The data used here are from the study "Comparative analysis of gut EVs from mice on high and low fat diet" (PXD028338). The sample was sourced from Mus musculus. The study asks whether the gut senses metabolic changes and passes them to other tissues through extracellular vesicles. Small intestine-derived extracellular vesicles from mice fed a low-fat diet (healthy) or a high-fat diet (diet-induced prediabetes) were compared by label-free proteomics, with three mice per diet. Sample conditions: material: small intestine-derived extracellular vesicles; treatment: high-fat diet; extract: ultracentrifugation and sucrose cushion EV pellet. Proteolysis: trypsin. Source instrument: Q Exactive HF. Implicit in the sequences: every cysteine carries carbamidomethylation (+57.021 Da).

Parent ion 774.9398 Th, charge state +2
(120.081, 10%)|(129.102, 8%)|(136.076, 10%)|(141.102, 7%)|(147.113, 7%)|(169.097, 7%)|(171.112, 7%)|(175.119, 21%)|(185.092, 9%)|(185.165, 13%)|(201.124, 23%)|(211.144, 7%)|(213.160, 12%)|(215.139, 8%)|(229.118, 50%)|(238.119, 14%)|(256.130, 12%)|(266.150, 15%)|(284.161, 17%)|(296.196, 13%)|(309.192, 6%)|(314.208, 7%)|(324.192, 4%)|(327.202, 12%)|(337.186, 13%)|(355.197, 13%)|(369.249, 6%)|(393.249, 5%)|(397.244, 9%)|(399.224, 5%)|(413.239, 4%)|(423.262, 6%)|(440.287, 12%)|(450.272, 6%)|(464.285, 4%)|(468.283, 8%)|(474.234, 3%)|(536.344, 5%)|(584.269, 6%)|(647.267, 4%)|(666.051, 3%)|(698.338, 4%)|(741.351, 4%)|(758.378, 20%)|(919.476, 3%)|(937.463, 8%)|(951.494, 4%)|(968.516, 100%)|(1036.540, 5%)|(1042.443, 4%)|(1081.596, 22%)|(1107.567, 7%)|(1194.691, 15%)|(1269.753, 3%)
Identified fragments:
m/z 141.10: a2
m/z 169.10: b2
m/z 175.12: y1
m/z 185.09: internal PS
m/z 185.17: internal VI-CO
m/z 211.14: internal LP
m/z 213.16: internal VI
m/z 238.12: b3-H2O
m/z 256.13: b3
m/z 266.15: internal PSV-H2O
m/z 284.16: internal PSV
m/z 327.20: a4
m/z 337.19: b4-H2O
m/z 355.20: b4
m/z 397.24: internal PSVI
m/z 440.29: a5
m/z 450.27: b5-H2O
m/z 468.28: b5
m/z 584.27: internal PGQSVD
m/z 741.35: y7-NH3
m/z 758.38: y7
m/z 951.49: y9-NH3
m/z 968.52: y9
m/z 1081.60: y10
m/z 1194.69: y11
Interpretation: APSVILPLPGQSVDR
Confidence: 99%
Modified residues: none
Calculated monoisotopic mass: 1547.8671 Da
Error: -1.4 ppm
Share of listed intensity explained: 62%
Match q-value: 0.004
Source protein: Inter-alpha-trypsin inhibitor heavy chain H4 (ITIH4, Q3T052)
Position in protein: 717-731
Species: Bos taurus
Specificity: one end was not made by the enzyme